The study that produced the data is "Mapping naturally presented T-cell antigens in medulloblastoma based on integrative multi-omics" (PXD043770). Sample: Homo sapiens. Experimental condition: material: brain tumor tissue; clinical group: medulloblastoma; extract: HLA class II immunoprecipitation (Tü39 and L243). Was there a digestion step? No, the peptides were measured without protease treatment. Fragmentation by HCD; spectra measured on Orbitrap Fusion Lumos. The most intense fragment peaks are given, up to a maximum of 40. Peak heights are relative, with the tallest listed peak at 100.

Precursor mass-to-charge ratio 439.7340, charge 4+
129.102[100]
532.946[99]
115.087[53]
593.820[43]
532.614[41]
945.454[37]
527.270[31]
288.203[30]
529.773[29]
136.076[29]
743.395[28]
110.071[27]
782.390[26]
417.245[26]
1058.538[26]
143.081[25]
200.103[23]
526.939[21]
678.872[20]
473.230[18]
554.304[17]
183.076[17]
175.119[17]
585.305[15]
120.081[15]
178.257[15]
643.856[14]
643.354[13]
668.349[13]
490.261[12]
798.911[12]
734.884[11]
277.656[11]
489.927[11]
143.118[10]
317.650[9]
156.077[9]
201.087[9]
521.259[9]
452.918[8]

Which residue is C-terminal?
Arginine, written R.

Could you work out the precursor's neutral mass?
Taking the proton mass 1.00728 off the m/z and then multiplying by 4 gives 1754.907 Da.

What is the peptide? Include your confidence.
AAQEAVKLYNNHEIR (99%)

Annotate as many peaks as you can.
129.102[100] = ?
532.946[99] = ?
115.087[53] = a2
593.820[43] = y9 2+
532.614[41] = ?
945.454[37] = y7
527.270[31] = ?
288.203[30] = y2
529.773[29] = y8 2+
136.076[29] = Y immonium
743.395[28] = y12 2+
110.071[27] = H immonium
782.390[26] = y6
417.245[26] = y3
1058.538[26] = y8
143.081[25] = b2
200.103[23] = internal AQ
526.939[21] = ?
678.872[20] = y11 2+
473.230[18] = y7 2+
554.304[17] = y4
183.076[17] = internal EA-H2O
175.119[17] = y1
585.305[15] = y9-NH3 2+
120.081[15] = ?
178.257[15] = ?
643.856[14] = y10 2+ isotope
643.354[13] = y10 2+
668.349[13] = y5
490.261[12] = ?
798.911[12] = y13-NH3 2+
734.884[11] = y12-NH3 2+
277.656[11] = y4 2+
489.927[11] = ?
143.118[10] = ?
317.650[9] = ?
156.077[9] = ?
201.087[9] = internal EA
521.259[9] = y8-NH3 2+
452.918[8] = y11 3+

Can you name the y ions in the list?
y1, y2, y3, y4, y5, y6, y7, y8, y9, y10, y11 and y12.

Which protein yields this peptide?
Heterogeneous nuclear ribonucleoprotein Q (SYNCRIP, O60506), residues 215 to 229.

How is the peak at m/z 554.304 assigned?
Ion y4 is the peak at m/z 554.304: the last 4 residues (HEIR), charge 1+.

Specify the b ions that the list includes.
b2.